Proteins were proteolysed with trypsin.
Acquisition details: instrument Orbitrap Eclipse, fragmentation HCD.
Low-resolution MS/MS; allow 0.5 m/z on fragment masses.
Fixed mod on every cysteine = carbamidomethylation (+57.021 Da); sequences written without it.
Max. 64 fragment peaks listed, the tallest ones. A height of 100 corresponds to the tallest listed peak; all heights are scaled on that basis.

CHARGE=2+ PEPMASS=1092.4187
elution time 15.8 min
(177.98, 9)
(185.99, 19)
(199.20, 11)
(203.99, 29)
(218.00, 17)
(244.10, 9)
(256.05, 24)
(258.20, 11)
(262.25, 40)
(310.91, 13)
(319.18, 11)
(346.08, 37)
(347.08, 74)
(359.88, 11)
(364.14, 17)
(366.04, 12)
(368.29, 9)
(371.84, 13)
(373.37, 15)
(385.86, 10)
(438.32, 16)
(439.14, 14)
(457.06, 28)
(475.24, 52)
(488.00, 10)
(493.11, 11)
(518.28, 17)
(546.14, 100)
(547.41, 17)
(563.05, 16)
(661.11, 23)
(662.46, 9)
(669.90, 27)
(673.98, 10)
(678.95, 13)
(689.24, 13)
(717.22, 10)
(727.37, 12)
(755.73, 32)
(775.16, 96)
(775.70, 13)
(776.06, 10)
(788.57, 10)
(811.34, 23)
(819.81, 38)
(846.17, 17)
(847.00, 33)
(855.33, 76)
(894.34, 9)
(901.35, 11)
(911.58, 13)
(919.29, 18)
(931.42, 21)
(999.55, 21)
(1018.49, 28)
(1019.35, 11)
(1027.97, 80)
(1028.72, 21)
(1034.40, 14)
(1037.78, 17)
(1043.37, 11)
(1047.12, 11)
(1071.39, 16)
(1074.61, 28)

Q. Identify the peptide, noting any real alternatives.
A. {"(ac)-SGCQAQGDCCSRPCGAQDK": "high, 99%"}

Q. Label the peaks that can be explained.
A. 244.10 is y2-H2O | 262.25 is y2 | 319.18 is a3 | 347.08 is b3 | 457.06 is b4-H2O | 475.24 is b4 | 518.28 is y5 | 546.14 is b5 | 669.90 is y11 2+ | 727.37 is y12 2+ | 755.73 is y13 2+ | 775.16 is y7 | 819.81 is y14 2+ | 855.33 is y15 2+ | 931.42 is y8 | 999.55 is y17 2+ | 1018.49 is y9 | 1019.35 is y9 isotope | 1027.97 is y18 2+

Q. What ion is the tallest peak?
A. The peak at m/z 546.14 belongs to b5, i.e. the first 5 residues (SGCQA), charge 1+.

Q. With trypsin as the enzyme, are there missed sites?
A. No, none.

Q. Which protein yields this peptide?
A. Methylthioribulose-1-phosphate dehydratase (Apip, Q9WVQ5), residues 2 to 20.

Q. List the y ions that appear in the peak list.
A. y2, y5, y7, y8, y9, y11, y12, y13, y14, y15, y17 and y18.